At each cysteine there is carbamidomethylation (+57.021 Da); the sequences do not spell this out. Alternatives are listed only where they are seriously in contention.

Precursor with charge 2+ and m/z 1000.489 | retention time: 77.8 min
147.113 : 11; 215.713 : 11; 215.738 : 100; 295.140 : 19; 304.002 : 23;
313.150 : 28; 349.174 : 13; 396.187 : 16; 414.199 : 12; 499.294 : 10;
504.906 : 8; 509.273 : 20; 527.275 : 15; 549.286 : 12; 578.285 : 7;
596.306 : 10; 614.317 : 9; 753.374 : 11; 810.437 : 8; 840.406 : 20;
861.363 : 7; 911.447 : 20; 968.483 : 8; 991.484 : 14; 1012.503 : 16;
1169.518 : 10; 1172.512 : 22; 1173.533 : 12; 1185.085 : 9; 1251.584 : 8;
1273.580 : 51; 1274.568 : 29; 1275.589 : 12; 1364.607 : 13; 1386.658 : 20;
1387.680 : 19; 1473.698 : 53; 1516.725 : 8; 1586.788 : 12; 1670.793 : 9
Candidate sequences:
1. PSQTLSLTCTASGFSLSDK (99%)
Formula: C84H138N22O32S; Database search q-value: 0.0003; Neutral mass: 1998.963 Da; Order taken from the database: P1-Q3, G13-F14, S15-L16, S17-D18
Peak identities: y(1) 147.113, b(3)-H2O 295.140, b(3) 313.150, y(3) 349.174, b(4)-H2O 396.187, b(4) 414.199, b(5)-H2O 509.273, b(5) 527.275, y(5) 549.286, b(6)-H2O 596.306, b(6) 614.317, y(7) 753.374, b(8)-H2O 810.437, y(8) 840.406, y(9) 911.447, prec-H2O(2+) 991.484, y(10) 1012.503, y(11) 1172.512, y(12) 1273.580, y(13) 1386.658, y(14) 1473.698, y(15) 1586.788, y(16)-NH3 1670.793

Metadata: Organism(s): Bos taurus. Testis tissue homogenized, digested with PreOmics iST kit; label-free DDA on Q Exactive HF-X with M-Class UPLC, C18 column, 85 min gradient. The protease used was trypsin. Fragmentation: HCD.